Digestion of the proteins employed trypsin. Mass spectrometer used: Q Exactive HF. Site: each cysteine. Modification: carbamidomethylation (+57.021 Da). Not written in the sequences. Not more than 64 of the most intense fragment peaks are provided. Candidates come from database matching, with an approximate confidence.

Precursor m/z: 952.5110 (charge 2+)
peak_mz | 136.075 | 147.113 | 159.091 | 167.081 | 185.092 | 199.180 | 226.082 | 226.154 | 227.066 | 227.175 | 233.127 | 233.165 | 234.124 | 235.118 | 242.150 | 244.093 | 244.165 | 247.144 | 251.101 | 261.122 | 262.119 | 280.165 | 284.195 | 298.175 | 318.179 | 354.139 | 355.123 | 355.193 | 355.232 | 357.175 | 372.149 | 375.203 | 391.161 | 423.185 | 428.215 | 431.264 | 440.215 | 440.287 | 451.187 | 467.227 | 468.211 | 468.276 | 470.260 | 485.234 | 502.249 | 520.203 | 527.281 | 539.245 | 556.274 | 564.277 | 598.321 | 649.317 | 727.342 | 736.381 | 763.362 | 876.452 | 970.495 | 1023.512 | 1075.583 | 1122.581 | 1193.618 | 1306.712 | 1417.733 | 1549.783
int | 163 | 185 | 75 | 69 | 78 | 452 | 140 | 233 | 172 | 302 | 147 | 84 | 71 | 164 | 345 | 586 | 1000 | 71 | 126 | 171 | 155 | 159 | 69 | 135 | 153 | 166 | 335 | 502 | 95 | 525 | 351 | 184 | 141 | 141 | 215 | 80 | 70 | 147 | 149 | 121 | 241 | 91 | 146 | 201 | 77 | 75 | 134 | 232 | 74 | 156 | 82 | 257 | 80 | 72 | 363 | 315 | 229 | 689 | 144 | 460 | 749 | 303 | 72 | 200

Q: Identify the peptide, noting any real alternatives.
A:
1. ILQDQLAVFINFEEPK 99%

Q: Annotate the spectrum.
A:
244.165  y2
1193.618  y10
1023.512  y8
244.093  internal QD
357.175  internal LQD
355.193  y3-H2O
1122.581  y9
199.180  a2
763.362  y6
372.149  internal QDQ
242.150  internal LQ
876.452  y7
1306.712  y11
227.175  b2
649.317  y5
226.154  y2-H2O
428.215  internal DQLA
485.234  internal LQDQ
1549.783  y13
147.113  y1
375.203  internal FIN
262.119  internal NF
318.179  internal AVF
470.260  b4
391.161  internal NFE
355.232  b3
598.321  b5
431.264  internal LAVF
502.249  y4
520.203  internal NFEE
1417.733  y12-NH3
247.144  internal VF
234.124  internal NF-CO
284.195  internal LAV

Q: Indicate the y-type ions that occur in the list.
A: y1, y2, y4, y5, y6, y7, y8, y9, y10, y11 and y13.

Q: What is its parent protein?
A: DNA-directed RNA polymerase subunit alpha (rpoA, A0A1I7NCP4, Hyphomicrobium facile), residues 224 to 239; number of other genes with the same peptide: 1.

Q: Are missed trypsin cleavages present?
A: Count: 0.

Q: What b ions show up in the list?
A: b2, b3, b4 and b5.